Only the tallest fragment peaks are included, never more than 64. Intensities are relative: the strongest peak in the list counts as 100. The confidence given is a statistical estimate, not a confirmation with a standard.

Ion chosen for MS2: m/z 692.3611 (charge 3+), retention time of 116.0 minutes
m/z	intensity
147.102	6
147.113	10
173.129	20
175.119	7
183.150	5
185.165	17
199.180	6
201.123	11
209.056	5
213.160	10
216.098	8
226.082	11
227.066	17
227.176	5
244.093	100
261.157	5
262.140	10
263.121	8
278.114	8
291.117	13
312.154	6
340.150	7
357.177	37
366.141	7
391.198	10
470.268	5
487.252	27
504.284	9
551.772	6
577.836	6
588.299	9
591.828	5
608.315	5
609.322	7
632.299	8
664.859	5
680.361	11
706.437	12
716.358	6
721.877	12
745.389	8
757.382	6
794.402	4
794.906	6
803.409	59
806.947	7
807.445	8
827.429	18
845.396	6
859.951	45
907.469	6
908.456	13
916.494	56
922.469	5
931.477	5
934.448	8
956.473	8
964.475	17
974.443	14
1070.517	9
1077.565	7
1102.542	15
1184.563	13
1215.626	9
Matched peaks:
- b2, 244.093
- y13^2, 803.409
- y15^2, 916.494
- y14^2, 859.951
- b3, 357.177
- y4, 487.252
- b2-NH3, 227.066
- y9, 1102.542
- y8, 974.443
- y12^2, 721.877
- b2-H2O, 226.082
- b11^2, 680.361
- y1, 147.113
- internal IYN, 391.198
- y2, 262.140
- y5, 588.299
- y10, 1215.626
- internal LIYN, 504.284
- b16-NH3^2, 956.473
- a2, 216.098
- internal YN, 278.114
- b3-NH3, 340.150
- b15^2, 907.469
- internal LI-CO, 199.180
- y9^2, 551.772
- y6, 716.358
- y13-H2O^2 M+1, 794.906
- y7, 845.396
- y10^2, 608.315
- internal LI, 227.176
- y11^2, 664.859
- y13-H2O^2, 794.402
Potential peptides:
1) DQLIYNLLKEEQTPQN(deam)K (60%)
2) DQLIYNLLKEEQTPQ(deam)NK (35%)
The doubt is over which residue is modified.
Protein match: L-lactate dehydrogenase A chain (LDHA, P00338); Organism: Homo sapiens

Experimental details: This sample is of Homo sapiens origin. Recorded for this sample: material: glioblastoma cell line cells. Fragmentation by HCD.